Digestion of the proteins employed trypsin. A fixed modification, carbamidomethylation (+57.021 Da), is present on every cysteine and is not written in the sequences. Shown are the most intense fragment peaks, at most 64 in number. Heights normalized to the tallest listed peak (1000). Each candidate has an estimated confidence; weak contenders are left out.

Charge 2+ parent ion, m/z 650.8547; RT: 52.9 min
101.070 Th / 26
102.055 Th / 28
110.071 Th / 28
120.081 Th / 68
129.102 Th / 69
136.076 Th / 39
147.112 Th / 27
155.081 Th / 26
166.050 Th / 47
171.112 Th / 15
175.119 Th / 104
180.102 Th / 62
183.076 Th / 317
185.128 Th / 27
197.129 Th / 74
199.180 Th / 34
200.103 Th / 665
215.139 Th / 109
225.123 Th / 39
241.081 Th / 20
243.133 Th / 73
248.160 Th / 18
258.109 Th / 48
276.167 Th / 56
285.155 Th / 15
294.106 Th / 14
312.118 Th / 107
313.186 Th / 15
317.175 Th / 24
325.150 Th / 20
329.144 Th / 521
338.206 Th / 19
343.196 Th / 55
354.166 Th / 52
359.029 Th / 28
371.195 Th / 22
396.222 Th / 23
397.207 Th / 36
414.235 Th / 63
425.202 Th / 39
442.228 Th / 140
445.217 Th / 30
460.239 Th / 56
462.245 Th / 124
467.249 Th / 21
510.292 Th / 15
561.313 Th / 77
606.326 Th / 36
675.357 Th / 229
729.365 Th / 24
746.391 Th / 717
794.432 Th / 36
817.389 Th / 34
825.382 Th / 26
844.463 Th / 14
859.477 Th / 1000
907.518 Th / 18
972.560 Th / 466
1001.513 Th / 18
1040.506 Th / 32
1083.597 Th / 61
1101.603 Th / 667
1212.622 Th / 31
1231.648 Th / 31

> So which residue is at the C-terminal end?
Arginine [R].

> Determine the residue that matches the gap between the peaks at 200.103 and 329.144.
Observed 129.041, residue mass 129.043, matched to glutamate (E).

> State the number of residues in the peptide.
It contains 11 residues.

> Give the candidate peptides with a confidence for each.
AQEIIANVWTR (confident)

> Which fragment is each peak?
175.119 (y1), 276.167 (y2), 462.245 (y3), 561.313 (y4), 675.357 (y5), 746.391 (y6), 859.477 (y7), 972.560 (y8), 1101.603 (y9), 200.103 (b2), 329.144 (b3), 442.228 (b4), 445.217 (y3-NH3), 729.365 (y6-NH3), 1083.597 (y9-H2O), 606.326 (y10-H2O 2+), 183.076 (b2-NH3), 312.118 (b3-NH3), 425.202 (b4-NH3), 414.235 (a4), 185.128 (IA internal), 215.139 (EI-CO internal), 225.123 (EI-H2O internal), 243.133 (EI internal), 258.109 (QE internal), 285.155 (ANV internal), 371.195 (QEI internal), 101.070 (Q immonium), 102.055 (E immonium)

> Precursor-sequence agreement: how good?
Calc. m/z 650.8540, error +1.0 ppm.

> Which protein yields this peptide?
Uncharacterized protein (SMACR_05325, A0A8S8ZWJ2), residues 42 to 52.

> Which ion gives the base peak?
m/z 859.477 = y7; the last 7 residues (IANVWTR), charge 1+.